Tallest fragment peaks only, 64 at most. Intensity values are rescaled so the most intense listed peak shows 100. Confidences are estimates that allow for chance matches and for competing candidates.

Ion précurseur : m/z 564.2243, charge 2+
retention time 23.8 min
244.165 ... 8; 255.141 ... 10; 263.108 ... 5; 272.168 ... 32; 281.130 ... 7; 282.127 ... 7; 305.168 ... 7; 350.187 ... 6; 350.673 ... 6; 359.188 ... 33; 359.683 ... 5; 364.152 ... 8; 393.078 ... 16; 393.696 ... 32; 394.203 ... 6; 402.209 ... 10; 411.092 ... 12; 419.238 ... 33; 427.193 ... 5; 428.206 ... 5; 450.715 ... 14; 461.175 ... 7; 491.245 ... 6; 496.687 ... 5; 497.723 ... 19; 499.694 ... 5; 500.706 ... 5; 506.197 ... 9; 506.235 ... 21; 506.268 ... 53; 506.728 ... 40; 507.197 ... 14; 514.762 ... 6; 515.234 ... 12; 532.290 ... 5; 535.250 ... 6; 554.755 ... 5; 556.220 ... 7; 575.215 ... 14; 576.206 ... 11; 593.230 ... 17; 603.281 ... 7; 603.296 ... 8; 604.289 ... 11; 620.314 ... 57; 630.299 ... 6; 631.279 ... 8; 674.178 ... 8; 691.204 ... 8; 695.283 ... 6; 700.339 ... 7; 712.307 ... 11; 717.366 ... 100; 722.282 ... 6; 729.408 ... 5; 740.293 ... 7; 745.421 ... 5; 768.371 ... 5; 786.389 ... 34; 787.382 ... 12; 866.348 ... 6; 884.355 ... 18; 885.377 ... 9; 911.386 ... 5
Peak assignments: 272.168 y2 +PR; 419.238 y3 +F; 506.268 y4 +S; 620.314 y5 +N; 717.366 y6 +P; 359.188 y6^2+; 884.355 y7 +S[+79.9663]; 411.092 b3 +ENS[+79.9663]; 255.141 y2-NH3; 402.209 y3-NH3; 603.296 y5-NH3; 700.339 y6-NH3; 350.187 y6-H2O^2+; 350.673 y6-NH3^2+; 786.389 y7-H3PO4; 866.348 y7-H2O; 393.696 y7-H3PO4^2+; 450.715 y8-H3PO4^2+; 393.078 b3-H2O; 691.204 b6-H2O; 515.234 p-H3PO4^2+
Candidate: ENS[+79.9663]PNSFPR
Estimated confidence: 0.99
Modifications: phosphorylation on S3
Elemental formula: C44H67N14O19P
Theoretical neutral mass: 1126.4445 Da
Mass error: -9.2 ppm
Explained intensity: 57%
Bond coverage: 6 of 8
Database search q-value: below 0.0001
From protein: RAB11-binding protein RELCH (RELCH, Q9P260)
Location: 451-459
Neutral mass: 1126.434 Da

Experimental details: The sample material stems from Homo sapiens. Proteogenomic study of adenocarcinoma of the esophagogastric junction (AEG), profiling the proteome and phosphoproteome of tumor tissues and paired normal adjacent tissues from 103 untreated patients. Tumor versus normal differences and proteomic subtypes of tumors were examined. Proteins were subjected to digestion with trypsin. The mass spectrometer was autoflex.